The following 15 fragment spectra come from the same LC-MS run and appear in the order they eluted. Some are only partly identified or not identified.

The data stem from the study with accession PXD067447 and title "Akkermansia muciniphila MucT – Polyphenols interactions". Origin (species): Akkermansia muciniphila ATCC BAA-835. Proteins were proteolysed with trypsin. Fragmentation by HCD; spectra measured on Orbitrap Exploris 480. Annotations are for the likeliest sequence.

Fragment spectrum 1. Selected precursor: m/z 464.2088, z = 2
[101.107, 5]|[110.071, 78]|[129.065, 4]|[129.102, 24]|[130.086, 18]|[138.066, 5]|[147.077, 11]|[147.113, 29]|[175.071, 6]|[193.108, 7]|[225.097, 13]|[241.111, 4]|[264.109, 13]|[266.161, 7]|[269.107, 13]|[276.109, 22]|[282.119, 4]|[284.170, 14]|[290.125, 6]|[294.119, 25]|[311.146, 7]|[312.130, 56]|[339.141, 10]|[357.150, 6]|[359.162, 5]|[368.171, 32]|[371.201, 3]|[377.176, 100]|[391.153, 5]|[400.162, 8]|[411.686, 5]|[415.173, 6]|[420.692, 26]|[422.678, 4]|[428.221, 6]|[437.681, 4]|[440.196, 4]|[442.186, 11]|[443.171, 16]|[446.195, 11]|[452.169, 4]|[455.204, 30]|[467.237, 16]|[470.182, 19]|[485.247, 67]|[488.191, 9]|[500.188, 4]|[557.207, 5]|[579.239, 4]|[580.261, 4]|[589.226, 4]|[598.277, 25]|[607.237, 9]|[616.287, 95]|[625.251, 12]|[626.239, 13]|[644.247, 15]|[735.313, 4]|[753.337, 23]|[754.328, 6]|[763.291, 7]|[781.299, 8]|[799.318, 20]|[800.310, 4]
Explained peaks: y1 147.113 | y2 284.170 | y3 371.201 | y4 428.221 | y5 485.247 | y6 616.287 | y7 753.337 | y7^2 377.176 | y8^2 420.692 | b2 175.071 | b3 312.130 | b4 443.171 | b5 500.188 | b6 557.207 | b7 644.247 | b8 781.299 | b8^2 391.153 | y1-18 129.102 | y1-17 130.086 | y2-18 266.161 | y5-18 467.237 | y6-18 598.277 | y7-18^2 368.171 | y8-18^2 411.686 | b3-18 294.119 | b7-18 626.239 | b8-18 763.291 | a2 147.077 | a4 415.173 | parent-18^2 455.204 | int(SH) 225.097 | int(HM-28) 241.111 | int(GSH-18) 264.109 | int(HM) 269.107 | int(GSH) 282.119 | int(GGSH) 339.141 | immonium K 101.107 | immonium H 110.071
Match: SSHMGGSHK
How sure: 99%
PTMs: none | Molecular formula: C36H58N14O13S | Source protein: Uncharacterized protein (CXT95_01455, A0A2N8IXS5) | Protein positions: 17-25 | Cleavage: one end was not made by the enzyme

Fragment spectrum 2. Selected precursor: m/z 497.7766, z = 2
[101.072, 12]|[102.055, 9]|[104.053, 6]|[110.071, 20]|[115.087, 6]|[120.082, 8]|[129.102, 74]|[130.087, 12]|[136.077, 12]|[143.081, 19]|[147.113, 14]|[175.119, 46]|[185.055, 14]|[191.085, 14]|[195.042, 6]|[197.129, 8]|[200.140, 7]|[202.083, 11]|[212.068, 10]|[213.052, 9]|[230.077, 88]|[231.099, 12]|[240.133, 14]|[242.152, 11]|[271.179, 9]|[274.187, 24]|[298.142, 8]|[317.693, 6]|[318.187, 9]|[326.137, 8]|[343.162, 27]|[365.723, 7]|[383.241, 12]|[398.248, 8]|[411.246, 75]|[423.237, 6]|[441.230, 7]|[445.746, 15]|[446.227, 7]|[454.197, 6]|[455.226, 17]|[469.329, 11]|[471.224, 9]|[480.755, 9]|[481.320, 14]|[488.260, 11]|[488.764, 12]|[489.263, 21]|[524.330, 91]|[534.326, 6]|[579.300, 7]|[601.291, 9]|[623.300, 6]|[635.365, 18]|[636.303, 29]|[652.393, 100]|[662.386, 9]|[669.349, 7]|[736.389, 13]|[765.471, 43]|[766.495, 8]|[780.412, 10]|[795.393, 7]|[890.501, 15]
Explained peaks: y1 175.119 | y2 274.187 | y3 411.246 | y4 524.330 | y5 652.393 | y6 765.471 | y6^2 383.241 | b2 230.077 | b3 343.162 | b4 471.224 | y5-17 635.365 | y5-17^2 318.187 | b2-18 212.068 | b2-17 213.052 | b3-17 326.137 | b4-17 454.197 | a2 202.083 | parent-17^2 489.263 | int(LQ) 242.152 | immonium Q 101.072 | immonium H 110.071
Match: DNLQIHVR
How sure: 99%
PTMs: none | Molecular formula: C42H71N15O13 | Source protein: Putative PTS IIA-like nitrogen-regulatory protein PtsN (Amuc_2048, B2UP87) | Protein positions: 13-20 | Cleavage: one end was not made by the enzyme

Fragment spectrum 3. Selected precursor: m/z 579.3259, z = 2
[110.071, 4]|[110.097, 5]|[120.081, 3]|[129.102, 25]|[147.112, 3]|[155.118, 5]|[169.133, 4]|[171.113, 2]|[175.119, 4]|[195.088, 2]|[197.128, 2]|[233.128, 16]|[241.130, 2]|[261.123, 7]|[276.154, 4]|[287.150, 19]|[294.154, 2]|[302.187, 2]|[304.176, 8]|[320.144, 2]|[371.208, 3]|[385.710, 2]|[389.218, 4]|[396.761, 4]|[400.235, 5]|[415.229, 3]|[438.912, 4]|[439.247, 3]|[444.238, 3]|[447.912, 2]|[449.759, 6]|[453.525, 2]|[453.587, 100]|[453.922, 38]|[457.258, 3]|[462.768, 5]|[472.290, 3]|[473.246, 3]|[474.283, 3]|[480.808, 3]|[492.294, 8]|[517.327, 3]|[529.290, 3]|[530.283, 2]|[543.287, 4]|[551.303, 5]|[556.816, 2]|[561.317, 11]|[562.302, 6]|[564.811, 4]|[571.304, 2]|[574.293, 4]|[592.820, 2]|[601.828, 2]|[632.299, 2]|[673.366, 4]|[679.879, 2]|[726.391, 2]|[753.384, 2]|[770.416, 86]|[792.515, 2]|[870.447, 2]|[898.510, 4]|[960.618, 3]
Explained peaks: -
Match: no reliable match

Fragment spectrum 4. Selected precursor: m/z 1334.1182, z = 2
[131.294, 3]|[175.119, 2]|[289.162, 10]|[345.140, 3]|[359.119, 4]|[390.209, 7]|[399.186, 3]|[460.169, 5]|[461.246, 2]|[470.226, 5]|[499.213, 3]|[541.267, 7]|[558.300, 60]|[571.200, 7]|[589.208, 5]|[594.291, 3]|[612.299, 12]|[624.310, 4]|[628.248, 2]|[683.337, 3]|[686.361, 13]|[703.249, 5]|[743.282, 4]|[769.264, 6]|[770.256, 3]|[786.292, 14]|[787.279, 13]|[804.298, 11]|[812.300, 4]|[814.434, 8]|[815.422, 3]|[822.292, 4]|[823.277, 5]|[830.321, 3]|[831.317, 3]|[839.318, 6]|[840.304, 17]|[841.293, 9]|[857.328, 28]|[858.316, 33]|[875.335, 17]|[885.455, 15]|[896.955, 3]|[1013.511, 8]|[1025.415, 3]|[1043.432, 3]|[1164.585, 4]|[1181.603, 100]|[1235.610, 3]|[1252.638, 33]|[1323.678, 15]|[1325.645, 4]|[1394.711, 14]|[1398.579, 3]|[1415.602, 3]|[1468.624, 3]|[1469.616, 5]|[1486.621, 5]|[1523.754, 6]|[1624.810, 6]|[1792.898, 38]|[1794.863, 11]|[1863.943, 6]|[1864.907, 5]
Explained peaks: y1 175.119 | y3 289.162 | y4 390.209 | y5 461.246 | y6 558.300 | y7 686.361 | y9 885.455 | y10 1013.511 | y12 1181.603 | y13 1252.638 | y14 1323.678 | y15 1394.711 | y16 1523.754 | y17 1624.810 | y19 1792.898 | y19^2 896.955 | y20 1863.943 | b3 359.119 | b4 460.169 | b5 589.208 | b6 703.249 | b7 804.298 | b8 875.335 | b10 1043.432 | b14 1415.602 | b15 1486.621 | y6-17 541.267 | y12-17 1164.585 | y13-17 1235.610 | b5-18 571.200 | b7-18 786.292 | b7-17 787.279 | b8-18 857.328 | b8-17 858.316 | b10-18 1025.415 | b14-17 1398.579 | b15-18 1468.624 | b15-17 1469.616 | int(TEN) 345.140 | int(PATE) 399.186 | int(PATEA) 470.226 | int(PAQAQQ) 624.310
Match: NN(deam)ETENTAPATEAAAPAQAQQPATGGR
How sure: 50%
Could also be: N(deam)NETENTAPATEAAAPAQAQQPATGGR (confidence 45%)
Positional isomers that this scan does not fully resolve.
Source protein: Small ribosomal subunit protein uS5 (rpsE, A0A2N8I790) | Protein positions: 2-28

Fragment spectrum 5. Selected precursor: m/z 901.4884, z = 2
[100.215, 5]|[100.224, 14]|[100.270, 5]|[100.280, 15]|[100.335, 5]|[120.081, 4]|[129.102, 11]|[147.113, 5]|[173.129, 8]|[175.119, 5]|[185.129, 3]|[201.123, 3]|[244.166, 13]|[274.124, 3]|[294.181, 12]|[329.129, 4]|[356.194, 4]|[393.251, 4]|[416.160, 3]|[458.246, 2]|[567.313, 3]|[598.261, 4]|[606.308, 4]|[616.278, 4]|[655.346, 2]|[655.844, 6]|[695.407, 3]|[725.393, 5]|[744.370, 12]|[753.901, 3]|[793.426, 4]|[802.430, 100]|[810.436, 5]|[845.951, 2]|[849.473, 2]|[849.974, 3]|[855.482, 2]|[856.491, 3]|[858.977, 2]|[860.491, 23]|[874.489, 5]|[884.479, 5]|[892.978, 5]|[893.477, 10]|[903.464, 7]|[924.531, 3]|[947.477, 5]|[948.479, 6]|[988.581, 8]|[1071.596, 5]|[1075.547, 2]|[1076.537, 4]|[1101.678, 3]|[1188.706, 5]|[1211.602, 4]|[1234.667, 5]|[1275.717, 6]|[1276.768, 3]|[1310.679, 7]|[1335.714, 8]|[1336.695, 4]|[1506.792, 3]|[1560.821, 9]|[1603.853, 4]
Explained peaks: y1 175.119 | y9 947.477 | y10 1075.547 | b2 274.124 | b4 458.246 | b7 855.482 | parent-17^2 892.978 | immonium F 120.081 | parent-17^2 13C 893.477 | y9 13C 948.479
Match: VC(pam)LALRQPSMGPVFGR
How sure: 40%

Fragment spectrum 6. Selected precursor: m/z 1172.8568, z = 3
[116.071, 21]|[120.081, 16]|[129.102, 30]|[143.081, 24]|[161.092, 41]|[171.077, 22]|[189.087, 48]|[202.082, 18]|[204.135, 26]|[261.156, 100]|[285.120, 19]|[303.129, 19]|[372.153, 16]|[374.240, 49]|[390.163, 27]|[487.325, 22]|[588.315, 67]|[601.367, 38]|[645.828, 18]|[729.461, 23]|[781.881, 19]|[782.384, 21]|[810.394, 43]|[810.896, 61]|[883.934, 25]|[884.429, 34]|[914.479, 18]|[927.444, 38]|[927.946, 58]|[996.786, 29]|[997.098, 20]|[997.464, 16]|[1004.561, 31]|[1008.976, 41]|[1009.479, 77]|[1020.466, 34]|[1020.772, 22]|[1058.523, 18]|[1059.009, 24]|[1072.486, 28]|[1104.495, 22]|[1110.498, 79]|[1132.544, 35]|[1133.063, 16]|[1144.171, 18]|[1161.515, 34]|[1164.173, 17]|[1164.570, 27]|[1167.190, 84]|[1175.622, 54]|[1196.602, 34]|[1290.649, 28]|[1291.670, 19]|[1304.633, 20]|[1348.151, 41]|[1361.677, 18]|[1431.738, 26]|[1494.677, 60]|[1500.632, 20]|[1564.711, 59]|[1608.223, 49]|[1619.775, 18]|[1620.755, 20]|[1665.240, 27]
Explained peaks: -
Match: no confident match

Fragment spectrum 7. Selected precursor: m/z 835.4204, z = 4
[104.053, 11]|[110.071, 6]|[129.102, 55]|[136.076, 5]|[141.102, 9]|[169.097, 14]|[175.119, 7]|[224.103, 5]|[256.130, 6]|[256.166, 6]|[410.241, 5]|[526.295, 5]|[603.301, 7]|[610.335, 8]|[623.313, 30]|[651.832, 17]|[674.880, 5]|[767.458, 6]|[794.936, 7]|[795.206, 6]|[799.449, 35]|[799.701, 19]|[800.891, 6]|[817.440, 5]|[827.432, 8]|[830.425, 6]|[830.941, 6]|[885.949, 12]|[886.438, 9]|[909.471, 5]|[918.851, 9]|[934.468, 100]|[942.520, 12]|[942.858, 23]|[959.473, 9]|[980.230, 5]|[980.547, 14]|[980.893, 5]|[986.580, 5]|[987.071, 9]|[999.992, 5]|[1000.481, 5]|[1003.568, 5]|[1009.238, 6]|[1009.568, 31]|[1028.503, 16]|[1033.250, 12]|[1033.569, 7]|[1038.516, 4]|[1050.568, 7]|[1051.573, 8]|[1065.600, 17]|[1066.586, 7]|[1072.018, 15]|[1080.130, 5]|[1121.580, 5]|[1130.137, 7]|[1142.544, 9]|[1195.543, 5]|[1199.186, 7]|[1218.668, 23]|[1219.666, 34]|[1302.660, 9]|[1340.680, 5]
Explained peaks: y1 175.119 | y5 603.301 | y8 830.425 | y9 959.473 | y14^2 800.891 | y16^2 885.949 | y17^2 934.468 | y17^3 623.313 | y18^2 999.992 | y19^2 1028.503 | y20^2 1072.018 | b11 1065.600 | b14 1340.680 | int(AIA) 256.166 | int(PGAIA) 410.241 | immonium M 104.053 | immonium H 110.071
Match: VKPGAIAIAEDMSGMPGLC(pam)RPVDEGGIGFSHR
How sure: 35%

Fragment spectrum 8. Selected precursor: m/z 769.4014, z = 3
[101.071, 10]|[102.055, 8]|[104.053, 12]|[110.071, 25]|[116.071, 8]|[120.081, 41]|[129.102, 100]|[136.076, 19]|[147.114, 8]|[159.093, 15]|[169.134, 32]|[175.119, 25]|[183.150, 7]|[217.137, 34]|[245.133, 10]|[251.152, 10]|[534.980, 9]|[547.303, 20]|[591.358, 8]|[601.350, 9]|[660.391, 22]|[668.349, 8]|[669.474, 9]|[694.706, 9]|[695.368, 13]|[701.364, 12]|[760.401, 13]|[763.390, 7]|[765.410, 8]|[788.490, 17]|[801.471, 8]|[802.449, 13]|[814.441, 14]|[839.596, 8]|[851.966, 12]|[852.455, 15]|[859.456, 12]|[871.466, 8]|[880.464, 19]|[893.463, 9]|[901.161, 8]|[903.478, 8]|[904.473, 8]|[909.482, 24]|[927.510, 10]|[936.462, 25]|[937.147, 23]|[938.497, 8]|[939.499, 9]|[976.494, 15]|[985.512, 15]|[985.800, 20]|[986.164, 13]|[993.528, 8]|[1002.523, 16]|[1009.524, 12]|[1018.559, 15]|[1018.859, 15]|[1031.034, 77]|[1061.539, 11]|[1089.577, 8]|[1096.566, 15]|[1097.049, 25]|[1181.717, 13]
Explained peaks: y1 175.119 | y6 760.401 | y7 859.456 | y14^2 851.966 | y15^2 909.482 | y16^2 1002.523 | y17^2 1031.034 | y18^2 1096.566 | b2 245.133 | y16-18^2 993.528 | a2 217.137 | parent-17^3 763.390 | immonium Q 101.071 | immonium E 102.055 | immonium M 104.053 | immonium F 120.081 | immonium W 159.093
Match: LMGWDVQVRVFDVQEAEKR as its M+1 isotope
How sure: 90%
PTMs: none | Molecular formula: C102H161N29O30S | Source protein: Transcription termination/antitermination protein NusA (nusA, B2UQQ4) | Protein positions: 336-354

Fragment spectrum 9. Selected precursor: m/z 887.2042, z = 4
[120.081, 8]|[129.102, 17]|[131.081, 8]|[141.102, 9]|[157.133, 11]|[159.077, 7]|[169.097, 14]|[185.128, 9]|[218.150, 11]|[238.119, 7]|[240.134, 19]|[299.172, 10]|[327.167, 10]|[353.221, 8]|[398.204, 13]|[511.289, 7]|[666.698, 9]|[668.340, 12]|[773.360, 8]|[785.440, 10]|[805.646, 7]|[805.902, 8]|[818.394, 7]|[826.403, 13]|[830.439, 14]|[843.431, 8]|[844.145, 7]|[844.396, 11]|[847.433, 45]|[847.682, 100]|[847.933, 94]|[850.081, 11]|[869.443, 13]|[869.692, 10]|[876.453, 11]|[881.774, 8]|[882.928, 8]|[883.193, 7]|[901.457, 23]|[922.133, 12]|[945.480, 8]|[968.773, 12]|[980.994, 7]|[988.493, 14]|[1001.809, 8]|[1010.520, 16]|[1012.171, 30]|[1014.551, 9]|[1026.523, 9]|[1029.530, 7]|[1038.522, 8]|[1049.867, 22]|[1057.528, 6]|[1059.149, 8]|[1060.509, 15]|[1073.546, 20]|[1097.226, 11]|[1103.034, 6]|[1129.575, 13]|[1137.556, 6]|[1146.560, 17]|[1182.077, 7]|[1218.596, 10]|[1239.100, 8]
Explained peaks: y2 218.150 | y7 773.360 | y10 1060.509 | y12^2 668.340 | y15^2 818.394 | y26^3 945.480 | y27^3 988.493 | y28^3 1012.171 | y29^3 1049.867 | y30^3 1073.546 | y31^3 1097.226 | y32^3 1129.575 | y32^4 847.433 | b2 159.077 | b4 327.167 | b5 398.204 | b6 511.289 | y1-18 129.102 | b3-18 238.119 | b10-18 901.457 | b20-18^2 1010.520 | a2 131.081 | a4 299.172 | int(PAA) 240.134 | int(PAAL) 353.221 | immonium F 120.081 | y32^4 13C 847.682 | y32^4 13C2 847.933
Match: ASPAALAEAHFLLGRAAFDQGDFKSSISHMAEAK as its M+1 isotope
How sure: 90%
PTMs: none | Molecular formula: C157H242N44O48S | Source protein: Tetratricopeptide TPR_2 repeat protein (Amuc_1240, B2URI0) | Protein positions: 520-553

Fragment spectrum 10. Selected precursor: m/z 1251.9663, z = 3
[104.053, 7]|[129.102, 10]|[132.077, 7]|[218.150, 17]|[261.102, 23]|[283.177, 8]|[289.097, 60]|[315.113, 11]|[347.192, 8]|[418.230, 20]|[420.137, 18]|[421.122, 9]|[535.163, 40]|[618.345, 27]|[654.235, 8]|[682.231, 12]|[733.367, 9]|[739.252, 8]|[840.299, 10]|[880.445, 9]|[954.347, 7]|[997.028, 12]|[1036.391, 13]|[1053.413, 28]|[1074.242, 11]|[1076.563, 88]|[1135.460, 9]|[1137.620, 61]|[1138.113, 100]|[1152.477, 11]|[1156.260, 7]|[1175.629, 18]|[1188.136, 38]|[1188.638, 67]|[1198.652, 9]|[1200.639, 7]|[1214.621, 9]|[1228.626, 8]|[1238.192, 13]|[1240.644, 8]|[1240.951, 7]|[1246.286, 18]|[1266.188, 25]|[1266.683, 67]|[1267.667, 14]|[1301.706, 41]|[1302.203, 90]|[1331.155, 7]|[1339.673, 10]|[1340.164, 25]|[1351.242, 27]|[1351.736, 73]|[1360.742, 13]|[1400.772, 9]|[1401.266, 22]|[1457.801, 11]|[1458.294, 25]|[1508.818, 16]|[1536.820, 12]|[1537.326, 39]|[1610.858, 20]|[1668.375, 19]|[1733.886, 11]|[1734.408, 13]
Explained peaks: y2 218.150 | y3 347.192 | y4 418.230 | y6 618.345 | y7 733.367 | y8 880.445 | y10 1076.563 | y11 1175.629 | y13 1360.742 | y22^2 1137.620 | y23^2 1188.136 | y25^2 1266.188 | y26^2 1301.706 | y27^2 1351.242 | y28^2 1400.772 | y29^2 1457.801 | y31^2 1536.820 | b2 289.097 | b3 420.137 | b4 535.163 | b5 682.231 | b6 739.252 | b7 840.299 | b8 954.347 | b9 1053.413 | b10 1152.477 | b26^2 1339.673 | y1-18 129.102 | b9-17 1036.391 | b10-17 1135.460 | b26-17^2 1331.155 | a2 261.102 | a5 654.235 | parent-17^3 1246.286 | int(PGK) 283.177 | int(C(pam)MD) 421.122 | immonium M 104.053 | y22^2 13C 1138.113 | y23^2 13C 1188.638 | y25^2 13C 1266.683 | y26^2 13C 1302.203 | b26^2 13C 1340.164 | y27^2 13C 1351.736 | y28^2 13C 1401.266 | y29^2 13C 1458.294 | y31^2 13C 1537.326
Match: NC(pam)MDFGTNVVAGVTPGKGGQLFEGKVPVFDTVAEAK
How sure: 75%

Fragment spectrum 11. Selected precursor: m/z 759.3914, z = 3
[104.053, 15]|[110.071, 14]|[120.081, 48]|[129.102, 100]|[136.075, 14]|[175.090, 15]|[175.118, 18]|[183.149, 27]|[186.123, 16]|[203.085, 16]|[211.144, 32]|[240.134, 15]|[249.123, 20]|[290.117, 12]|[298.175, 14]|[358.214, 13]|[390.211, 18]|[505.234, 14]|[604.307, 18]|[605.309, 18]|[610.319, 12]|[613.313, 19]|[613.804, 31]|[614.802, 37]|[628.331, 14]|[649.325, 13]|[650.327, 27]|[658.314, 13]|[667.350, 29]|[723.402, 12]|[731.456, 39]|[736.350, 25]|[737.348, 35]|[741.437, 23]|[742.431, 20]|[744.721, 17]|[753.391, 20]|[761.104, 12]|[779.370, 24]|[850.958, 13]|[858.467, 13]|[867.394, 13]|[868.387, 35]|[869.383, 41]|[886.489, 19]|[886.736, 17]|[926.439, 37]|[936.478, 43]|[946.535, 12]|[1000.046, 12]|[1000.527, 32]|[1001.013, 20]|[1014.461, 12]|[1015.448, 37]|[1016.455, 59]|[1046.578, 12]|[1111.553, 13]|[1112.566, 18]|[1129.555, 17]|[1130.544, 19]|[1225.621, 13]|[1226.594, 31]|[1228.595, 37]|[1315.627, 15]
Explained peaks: y1 175.118 | y6 650.327 | y7 779.370 | y8 926.439 | y10 1111.553 | b8 936.478 | y11-17^2 604.307 | a2 249.123 | immonium M 104.053 | immonium F 120.081 | y10 13C 1112.566
Match: FEKGDIFVDLGKFEGVMTSR as its M+1 isotope
How sure: 85%
PTMs: none | Molecular formula: C103H159N25O31S | Source protein: Transcription termination/antitermination protein NusA (nusA, B2UQQ4) | Protein positions: 150-169

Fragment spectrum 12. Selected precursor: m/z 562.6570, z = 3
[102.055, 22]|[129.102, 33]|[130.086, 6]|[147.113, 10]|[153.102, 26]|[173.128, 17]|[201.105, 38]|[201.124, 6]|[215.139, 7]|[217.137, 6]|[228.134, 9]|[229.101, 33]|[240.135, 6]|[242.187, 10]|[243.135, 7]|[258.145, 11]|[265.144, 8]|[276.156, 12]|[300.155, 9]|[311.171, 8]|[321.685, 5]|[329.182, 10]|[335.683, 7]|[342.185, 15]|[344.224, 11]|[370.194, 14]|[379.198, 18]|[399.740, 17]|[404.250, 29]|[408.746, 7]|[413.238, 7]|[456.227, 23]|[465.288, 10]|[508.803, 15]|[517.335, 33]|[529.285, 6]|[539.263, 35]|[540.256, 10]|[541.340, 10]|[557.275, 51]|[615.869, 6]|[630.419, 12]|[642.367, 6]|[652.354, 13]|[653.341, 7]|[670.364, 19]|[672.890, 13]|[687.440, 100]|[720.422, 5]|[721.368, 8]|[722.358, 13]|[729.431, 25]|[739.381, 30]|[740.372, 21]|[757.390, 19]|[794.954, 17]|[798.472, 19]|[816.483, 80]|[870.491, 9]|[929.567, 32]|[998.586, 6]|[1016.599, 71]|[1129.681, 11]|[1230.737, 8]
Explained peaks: y1 147.113 | y2 276.156 | y3 404.250 | y4 517.335 | y5 630.419 | y6 687.440 | y6^2 344.224 | y7 816.483 | y7^2 408.746 | y8 929.567 | y8^2 465.288 | y9 1016.599 | y9^2 508.803 | y10 1129.681 | y11 1230.737 | y11^2 615.869 | y12^2 672.890 | y13^2 729.431 | y14^2 794.954 | b2 229.101 | b3 342.185 | b4 456.227 | b5 557.275 | b6 670.364 | b7 757.390 | y1-18 129.102 | y1-17 130.086 | y2-18 258.145 | y7-18 798.472 | y7-18^2 399.740 | y9-18 998.586 | y13-18^2 720.422 | b5-18 539.263 | b6-18 652.354 | b7-18 739.381 | b7-17 740.372 | a2 201.105 | a6 642.367 | int(LS-28) 173.128 | int(LS) 201.124 | int(TL) 215.139 | int(LN) 228.134 | int(LK) 242.187 | int(LE) 243.135 | int(LEG) 300.155 | int(LNT-18) 311.171 | int(LNT) 329.182 | int(LEGL) 413.238 | immonium E 102.055
Match: PMLNTLSLEGLLKEK
How sure: 99%
PTMs: none | Molecular formula: C75H132N18O23S | Source protein: Tetratricopeptide TPR_2 repeat protein (Amuc_0544, B2UP12) | Protein positions: 414-428 | Cleavage: one end was not made by the enzyme

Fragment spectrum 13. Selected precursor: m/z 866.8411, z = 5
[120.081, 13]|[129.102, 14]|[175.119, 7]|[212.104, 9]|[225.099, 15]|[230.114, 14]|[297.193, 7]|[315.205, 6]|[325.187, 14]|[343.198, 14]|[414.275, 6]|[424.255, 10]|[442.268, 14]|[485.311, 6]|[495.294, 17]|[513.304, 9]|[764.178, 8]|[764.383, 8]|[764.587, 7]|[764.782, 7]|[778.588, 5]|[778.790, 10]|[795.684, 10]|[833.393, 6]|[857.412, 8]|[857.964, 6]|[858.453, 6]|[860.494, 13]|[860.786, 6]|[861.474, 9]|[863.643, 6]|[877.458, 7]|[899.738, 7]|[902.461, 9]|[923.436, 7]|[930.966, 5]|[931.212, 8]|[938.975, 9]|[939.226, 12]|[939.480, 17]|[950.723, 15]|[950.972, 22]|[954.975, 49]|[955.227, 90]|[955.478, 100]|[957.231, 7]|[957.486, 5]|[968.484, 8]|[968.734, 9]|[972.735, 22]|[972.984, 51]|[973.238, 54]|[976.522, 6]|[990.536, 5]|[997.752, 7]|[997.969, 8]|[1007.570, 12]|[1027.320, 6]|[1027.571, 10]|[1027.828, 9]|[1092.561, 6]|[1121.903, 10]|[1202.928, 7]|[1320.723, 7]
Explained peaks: y1 175.119 | y8 860.494 | y9 1007.570 | y12 1320.723 | y29^3 1092.561 | b3 230.114 | b4 343.198 | b5 442.268 | b6 513.304 | b10 968.484 | b29^3 1027.828 | y9-17 990.536 | b3-18 212.104 | b4-18 325.187 | b5-18 424.255 | b6-18 495.294 | b9-18 764.383 | a4 315.205 | a5 414.275 | a6 485.311 | immonium F 120.081
Match: AGTLVAPN(deam)GWSPEHGPREDGVM(ox)HDQQLIAELFSNTIKAAR
How sure: 35%
Could also be: AGTLVAPNGWSPEHGPREDGVM(ox)HDQQLIAELFSNTIKAAR as its M+1 isotope (confidence 25%); AGTLVAPNGWSPEHGPREDGVM(ox)HDQQIIAELFSNTIKAAR as its M+1 isotope (confidence 25%)

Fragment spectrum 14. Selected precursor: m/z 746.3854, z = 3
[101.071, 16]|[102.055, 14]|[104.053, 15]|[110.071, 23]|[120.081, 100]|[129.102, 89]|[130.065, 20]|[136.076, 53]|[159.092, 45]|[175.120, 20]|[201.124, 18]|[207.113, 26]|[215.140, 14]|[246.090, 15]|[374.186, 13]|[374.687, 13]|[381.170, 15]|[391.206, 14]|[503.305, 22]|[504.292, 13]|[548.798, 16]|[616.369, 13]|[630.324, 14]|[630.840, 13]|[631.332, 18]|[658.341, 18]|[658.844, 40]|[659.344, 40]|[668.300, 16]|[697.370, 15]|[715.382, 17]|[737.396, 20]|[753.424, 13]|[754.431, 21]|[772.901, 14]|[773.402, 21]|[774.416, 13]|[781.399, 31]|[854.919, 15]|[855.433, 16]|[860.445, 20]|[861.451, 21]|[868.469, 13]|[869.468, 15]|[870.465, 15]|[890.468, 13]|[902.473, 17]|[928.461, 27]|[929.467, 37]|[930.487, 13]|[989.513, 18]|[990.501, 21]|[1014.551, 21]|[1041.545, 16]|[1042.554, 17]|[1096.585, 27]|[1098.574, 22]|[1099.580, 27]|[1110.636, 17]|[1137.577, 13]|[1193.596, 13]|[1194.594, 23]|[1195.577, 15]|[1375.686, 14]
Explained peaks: y1 175.120 | y7^2 374.186 | y8 860.445 | y11 1193.596 | b7 668.300 | b8 781.399 | b8^2 391.206 | b9 928.461 | b10 1041.545 | b11 1098.574 | b18^2 930.487 | immonium E 102.055 | immonium F 120.081 | y7^2 13C 374.687 | y8 13C 861.451 | b9 13C 929.467 | b10 13C 1042.554 | b11 13C 1099.580 | y11 13C 1194.594
Match: RPADGGNIFLGFEIPFAGPCR as its M+3 isotope
How sure: 70%

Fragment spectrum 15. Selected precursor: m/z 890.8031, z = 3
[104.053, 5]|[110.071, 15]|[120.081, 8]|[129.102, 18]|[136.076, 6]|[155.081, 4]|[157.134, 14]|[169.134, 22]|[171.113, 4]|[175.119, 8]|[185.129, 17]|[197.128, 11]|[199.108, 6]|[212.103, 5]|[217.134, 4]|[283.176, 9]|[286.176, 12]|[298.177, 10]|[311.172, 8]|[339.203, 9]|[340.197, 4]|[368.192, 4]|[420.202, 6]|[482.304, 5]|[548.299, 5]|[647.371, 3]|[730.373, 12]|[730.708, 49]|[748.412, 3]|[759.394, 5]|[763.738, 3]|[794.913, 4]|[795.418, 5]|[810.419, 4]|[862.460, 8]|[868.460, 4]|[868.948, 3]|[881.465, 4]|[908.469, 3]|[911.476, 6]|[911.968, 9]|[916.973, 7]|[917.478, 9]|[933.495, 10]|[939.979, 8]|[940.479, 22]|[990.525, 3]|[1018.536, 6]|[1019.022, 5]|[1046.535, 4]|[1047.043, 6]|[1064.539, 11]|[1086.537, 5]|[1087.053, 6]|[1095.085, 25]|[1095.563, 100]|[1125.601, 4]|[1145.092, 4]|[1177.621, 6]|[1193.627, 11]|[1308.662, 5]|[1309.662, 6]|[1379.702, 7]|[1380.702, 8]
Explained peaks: y1 175.119 | y3 420.202 | y4 548.299 | y5 647.371 | y6 748.412 | y7 862.460 | y8 933.495 | y9 1064.539 | y10 1177.621 | y11 1308.662 | y12 1379.702 | y16^2 911.476 | y17^2 939.979 | y20^2 1046.535 | b2 185.129 | b3 286.176 | b5 482.304 | y21-17^2 1086.537 | a2 157.134 | int(PGG) 212.103 | int(TPV) 298.177 | int(VPGG) 311.172 | int(PGGVG) 368.192 | immonium M 104.053 | y20^2 13C 1047.043 | y11 13C 1309.662 | y12 13C 1380.702
Match: AITPVPGGVGPMTIAMLMANTVKAC(pam)R
How sure: 75%